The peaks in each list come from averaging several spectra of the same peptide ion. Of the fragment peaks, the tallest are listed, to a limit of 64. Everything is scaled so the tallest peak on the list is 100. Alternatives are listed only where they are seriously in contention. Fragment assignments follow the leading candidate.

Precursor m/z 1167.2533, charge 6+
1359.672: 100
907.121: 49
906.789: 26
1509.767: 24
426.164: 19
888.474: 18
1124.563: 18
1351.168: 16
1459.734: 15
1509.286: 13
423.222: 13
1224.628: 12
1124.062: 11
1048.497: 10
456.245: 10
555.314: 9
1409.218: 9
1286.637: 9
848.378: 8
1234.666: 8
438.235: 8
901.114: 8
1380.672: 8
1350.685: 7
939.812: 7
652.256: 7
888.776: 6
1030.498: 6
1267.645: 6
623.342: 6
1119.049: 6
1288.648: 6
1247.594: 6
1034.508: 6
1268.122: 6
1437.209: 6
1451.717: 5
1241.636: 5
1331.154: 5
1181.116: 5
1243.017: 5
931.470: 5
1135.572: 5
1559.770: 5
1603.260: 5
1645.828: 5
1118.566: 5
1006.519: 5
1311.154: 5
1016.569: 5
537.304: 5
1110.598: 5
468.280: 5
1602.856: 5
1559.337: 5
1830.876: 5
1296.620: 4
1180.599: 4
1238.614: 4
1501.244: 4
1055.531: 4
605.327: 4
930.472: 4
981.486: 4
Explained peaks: 423.222 = y11+++, 426.164 = b3, 456.245 = y12+++, 623.342 = internal PEPVTV, 652.256 = b5, 848.378 = b7, 888.474 = y8, 906.789 = y25+++, 907.121 = y25+++ 13C, 930.472 = y16++, 939.812 = y26+++, 1006.519 = y28+++, 1016.569 = y9, 1030.498 = b9-H2O, 1048.497 = b9, 1124.062 = y20++, 1124.563 = y20++ 13C, 1180.599 = y21++, 1181.116 = y21++ 13C, 1311.154 = y24++, 1331.154 = b25++, 1350.685 = y25-H2O++, 1351.168 = y25-NH3++, 1359.672 = y25++, 1380.672 = b26++, 1409.218 = y26++, 1437.209 = b27++, 1459.734 = y27++, 1501.244 = b28++, 1509.286 = y28++, 1509.767 = y28++ 13C, 1645.828 = y31++
Likeliest peptide: DYFPEPVTVSWNSGALTSGVHTFPAVLQSSGLYSLSSVVTVPSSSLGTQTYICNVNHKPSNTKVDK [strong, 90%]
PTMs: none
Formula: C312H482N80O101S
Matched intensity: 71%

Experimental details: Fragment ions were generated by HCD.